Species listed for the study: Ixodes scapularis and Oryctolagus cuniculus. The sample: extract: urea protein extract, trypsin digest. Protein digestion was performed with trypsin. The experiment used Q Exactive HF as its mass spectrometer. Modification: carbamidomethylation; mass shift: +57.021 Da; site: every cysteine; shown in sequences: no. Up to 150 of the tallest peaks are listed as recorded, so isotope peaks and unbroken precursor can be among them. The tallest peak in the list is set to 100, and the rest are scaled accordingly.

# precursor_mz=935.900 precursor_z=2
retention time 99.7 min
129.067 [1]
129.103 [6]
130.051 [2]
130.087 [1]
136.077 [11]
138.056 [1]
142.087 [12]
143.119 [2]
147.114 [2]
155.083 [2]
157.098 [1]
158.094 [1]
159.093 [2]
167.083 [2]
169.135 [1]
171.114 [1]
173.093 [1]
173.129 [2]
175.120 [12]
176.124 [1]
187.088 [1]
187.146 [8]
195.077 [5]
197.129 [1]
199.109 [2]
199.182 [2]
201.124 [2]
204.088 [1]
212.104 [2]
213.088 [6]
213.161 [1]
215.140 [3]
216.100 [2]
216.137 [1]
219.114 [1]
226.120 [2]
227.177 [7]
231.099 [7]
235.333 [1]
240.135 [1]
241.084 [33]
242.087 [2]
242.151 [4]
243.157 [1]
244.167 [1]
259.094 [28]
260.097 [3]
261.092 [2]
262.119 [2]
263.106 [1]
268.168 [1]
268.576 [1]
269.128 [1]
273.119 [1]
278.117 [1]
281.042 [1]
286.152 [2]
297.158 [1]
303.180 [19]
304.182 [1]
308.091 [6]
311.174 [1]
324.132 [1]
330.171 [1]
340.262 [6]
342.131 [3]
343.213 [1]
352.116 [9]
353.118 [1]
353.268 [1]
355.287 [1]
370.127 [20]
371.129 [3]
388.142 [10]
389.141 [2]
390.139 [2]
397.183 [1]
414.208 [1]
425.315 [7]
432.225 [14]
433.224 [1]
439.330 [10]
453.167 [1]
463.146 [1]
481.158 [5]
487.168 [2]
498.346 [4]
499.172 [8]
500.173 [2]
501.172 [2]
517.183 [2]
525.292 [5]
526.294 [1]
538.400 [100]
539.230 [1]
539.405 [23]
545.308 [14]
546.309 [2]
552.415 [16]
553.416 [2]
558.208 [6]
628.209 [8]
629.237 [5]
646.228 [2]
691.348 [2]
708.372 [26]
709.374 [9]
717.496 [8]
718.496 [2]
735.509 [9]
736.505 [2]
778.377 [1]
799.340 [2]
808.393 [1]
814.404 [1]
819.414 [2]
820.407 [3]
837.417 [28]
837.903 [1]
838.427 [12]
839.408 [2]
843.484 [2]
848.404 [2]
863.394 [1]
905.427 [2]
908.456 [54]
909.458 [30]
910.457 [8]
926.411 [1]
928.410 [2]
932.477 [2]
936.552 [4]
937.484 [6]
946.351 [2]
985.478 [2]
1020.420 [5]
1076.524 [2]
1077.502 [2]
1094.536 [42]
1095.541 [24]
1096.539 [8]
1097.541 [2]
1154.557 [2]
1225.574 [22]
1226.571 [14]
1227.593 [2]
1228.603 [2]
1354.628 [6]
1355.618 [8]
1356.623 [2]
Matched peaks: 175.120 y1, 303.180 y2, 432.225 y3, 545.308 y4, 708.372 y5, 837.417 y6, 908.456 y7, 1094.536 y8, 1225.574 y9, 1354.628 y10, 259.094 b2, 388.142 b3, 517.183 b4, 646.228 b5, 158.094 y1-NH3, 286.152 y2-NH3, 414.208 y3-H2O, 691.348 y5-NH3, 819.414 y6-H2O, 1076.524 y8-H2O, 1077.502 y8-NH3, 241.084 b2-H2O, 370.127 b3-H2O, 499.172 b4-H2O, 628.209 b5-H2O, 231.099 a2, 261.092 int. EM, 390.139 int. EEM, 136.077 immonium Y, 159.093 immonium W, 176.124 y1 isotope, 242.087 b2-H2O isotope, 260.097 b2 isotope, 304.182 y2 isotope, 371.129 b3-H2O isotope, 389.141 b3 isotope, 433.224 y3 isotope, 500.173 b4-H2O isotope, 546.309 y4 isotope, 709.374 y5 isotope, 838.427 y6 isotope, 909.458 y7 isotope, 910.457 y7 2nd isotope, 1095.541 y8 isotope, 1096.539 y8 2nd isotope, 1097.541 y8 3rd isotope, 1226.571 y9 isotope
Ranking:
* EEEEEMWAEYLEQR, probability 0.99
Modifications: none | Elemental formula: C80H115N19O31S | Theoretical neutral mass: 1869.7727 Da | Explained intensity: 55% | Measured neutral mass: 1869.785 Da | Order not shown by the fragments: none